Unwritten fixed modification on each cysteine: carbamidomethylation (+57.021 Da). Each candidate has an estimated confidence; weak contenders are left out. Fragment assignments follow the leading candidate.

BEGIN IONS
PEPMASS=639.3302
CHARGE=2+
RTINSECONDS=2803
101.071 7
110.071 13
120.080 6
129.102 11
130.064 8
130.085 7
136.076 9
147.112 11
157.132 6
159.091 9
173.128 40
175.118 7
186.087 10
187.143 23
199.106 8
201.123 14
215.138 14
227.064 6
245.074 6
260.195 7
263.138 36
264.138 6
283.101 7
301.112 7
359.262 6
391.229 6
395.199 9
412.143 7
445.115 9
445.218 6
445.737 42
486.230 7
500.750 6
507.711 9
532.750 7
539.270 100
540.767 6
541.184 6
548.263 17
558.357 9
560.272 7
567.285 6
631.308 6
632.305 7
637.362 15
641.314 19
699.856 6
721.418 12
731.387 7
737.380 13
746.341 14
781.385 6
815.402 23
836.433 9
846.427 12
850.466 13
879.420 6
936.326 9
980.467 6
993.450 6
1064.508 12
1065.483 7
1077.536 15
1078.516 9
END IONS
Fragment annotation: y2 +PF (263.138); y3 +K (391.229); y7 (879.420); y8 +T (980.467); y9 +P (1077.536); y9^2 (539.270); b2 +SL (201.123); a2 (173.128); imm(H) (110.071); imm(F) (120.080); imm(Y) (136.076)
Assignment: SLPTTYSHKPF (almost certain)
Mods: none | Elemental formula: C60H88N14O17 | Calculated monoisotopic mass: 1276.6452 Da | Protein's organism: Rattus norvegicus | Observed mass: 1276.646 Da

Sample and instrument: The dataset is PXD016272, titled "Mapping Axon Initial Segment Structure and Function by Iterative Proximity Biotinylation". In terms of species, the sample is from Rattus norvegicus. Recorded for this sample: strain: Sprague-Dawley; material: primary hippocampal neurons; extract: streptavidin pull-down of biotinylated proteins. Cleaved with trypsin. Fragmentation mode: HCD.